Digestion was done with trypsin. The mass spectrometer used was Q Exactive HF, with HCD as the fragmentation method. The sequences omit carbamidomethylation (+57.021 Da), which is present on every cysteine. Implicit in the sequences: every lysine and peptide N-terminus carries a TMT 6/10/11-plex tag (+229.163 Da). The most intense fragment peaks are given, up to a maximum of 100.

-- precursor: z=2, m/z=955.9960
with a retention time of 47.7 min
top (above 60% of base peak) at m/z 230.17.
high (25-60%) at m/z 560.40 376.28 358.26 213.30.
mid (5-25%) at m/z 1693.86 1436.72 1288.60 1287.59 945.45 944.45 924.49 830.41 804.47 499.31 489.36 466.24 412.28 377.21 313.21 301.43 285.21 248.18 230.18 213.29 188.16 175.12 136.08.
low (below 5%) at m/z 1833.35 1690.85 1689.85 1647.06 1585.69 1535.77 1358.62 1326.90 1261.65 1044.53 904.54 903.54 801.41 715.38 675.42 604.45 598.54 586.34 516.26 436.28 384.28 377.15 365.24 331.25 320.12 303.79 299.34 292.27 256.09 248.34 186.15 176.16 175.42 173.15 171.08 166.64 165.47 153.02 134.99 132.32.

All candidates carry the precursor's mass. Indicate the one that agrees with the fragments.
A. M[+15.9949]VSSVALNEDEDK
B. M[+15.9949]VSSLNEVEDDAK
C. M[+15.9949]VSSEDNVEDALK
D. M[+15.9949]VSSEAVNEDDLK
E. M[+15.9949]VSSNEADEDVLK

Answer: C (M[+15.9949]VSSEDNVEDALK). Number of matched b and y ions: 3 for A, 3 for B, 8 for C, 4 for D and 4 for E.

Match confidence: confident, 99%
Identified fragments: [(230.17, "tag ion"), (358.26, "y1-H2O+"), (376.28, "y1+"), (377.21, "b1+"), (412.28, "b2-CH4SO+"), (489.36, "y2+"), (499.31, "b3-CH4SO+"), (560.40, "y3+"), (586.34, "b4-CH4SO+"), (675.42, "y4+"), (715.38, "b5-CH4SO+"), (804.47, "y5+"), (830.41, "b6-CH4SO+"), (903.54, "y6+"), (944.45, "b7-CH4SO+"), (945.45, "b7-CH4SO+ 13C"), (1261.65, "y9+"), (1287.59, "b10-CH4SO+"), (1358.62, "b11-CH4SO+")]